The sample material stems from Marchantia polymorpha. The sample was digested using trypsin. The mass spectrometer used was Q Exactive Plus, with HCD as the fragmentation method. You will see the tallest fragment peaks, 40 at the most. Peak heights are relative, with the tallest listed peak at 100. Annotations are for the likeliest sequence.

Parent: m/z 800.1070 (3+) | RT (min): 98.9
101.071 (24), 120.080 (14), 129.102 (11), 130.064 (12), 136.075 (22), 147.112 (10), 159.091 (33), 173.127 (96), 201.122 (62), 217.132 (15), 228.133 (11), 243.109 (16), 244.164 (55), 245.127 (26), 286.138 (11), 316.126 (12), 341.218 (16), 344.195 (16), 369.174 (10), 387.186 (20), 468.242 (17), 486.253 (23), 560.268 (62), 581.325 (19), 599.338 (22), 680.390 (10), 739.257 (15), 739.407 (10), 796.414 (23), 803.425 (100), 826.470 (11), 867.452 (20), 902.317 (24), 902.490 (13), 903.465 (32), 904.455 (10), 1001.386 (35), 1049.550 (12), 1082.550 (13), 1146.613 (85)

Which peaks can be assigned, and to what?
y1 (147.11), y2 (244.16), y7 (803.43), y8 (902.49), y10 (1146.61), b2 (201.12), b4 (387.19), b5 (486.25), b6 (599.34), b8 (826.47), y1-H2O (129.10), b4-H2O (369.17), b5-H2O (468.24), b6-H2O (581.33), b7-H2O (680.39), a2 (173.13), int. PF-CO (217.13), int. VQ (228.13), int. NQ (243.11), int. PF (245.13), int. VAD (286.14), int. IVQ (341.22), int. PFV (344.20), int. PAYLD (560.27), imm(Q) (101.07), imm(F) (120.08), imm(Y) (136.08)

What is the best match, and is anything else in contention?
TVADVIVQLANQPFVPAYLDPK
Assignment confidence: 99%

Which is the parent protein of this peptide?
GDSL esterase/lipase (Mp_1g06380, A0AAF6AM57), residues 87 to 108; the same sequence is also encoded elsewhere (other genes: 1).

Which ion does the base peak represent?
Ion: y7. m/z: 803.425. Corresponds to the last 7 residues (PAYLDPK), charge 1+.

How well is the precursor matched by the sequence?
The theoretical m/z is 800.1054, which gives an error of +2.0 ppm.

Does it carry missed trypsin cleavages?
Missed sites: 0.